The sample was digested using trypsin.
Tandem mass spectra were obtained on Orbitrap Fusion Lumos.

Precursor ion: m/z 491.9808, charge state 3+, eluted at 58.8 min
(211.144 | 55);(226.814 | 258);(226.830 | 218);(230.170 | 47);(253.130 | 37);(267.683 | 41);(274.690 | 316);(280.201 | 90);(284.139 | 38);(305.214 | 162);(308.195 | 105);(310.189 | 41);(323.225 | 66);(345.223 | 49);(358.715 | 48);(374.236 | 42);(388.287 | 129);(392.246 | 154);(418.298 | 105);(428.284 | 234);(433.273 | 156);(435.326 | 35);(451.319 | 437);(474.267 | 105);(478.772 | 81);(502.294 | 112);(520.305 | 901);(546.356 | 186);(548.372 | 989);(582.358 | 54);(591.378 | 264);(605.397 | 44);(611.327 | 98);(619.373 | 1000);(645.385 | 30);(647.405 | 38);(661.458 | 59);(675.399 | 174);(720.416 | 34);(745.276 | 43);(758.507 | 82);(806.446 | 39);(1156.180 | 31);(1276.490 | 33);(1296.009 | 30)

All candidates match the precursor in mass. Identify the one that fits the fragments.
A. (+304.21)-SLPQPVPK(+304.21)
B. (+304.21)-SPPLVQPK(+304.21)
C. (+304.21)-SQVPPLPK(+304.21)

Choice C ((+304.21)-SQVPPLPK(+304.21)). Matched b and y ions by option: 4 for A, 4 for B and 9 for C.

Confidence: 99%
Interpreted peaks: y1 451.32 | y2 548.37 | y2^2 274.69 | y3 661.46 | y4 758.51 | y5^2 428.28 | b1 392.25 | b2 520.31 | b3 619.37 | b2-H2O 502.29 | a3 591.38 | internal-PL 211.14 | internal-PPL 308.20 | intact tag 305.21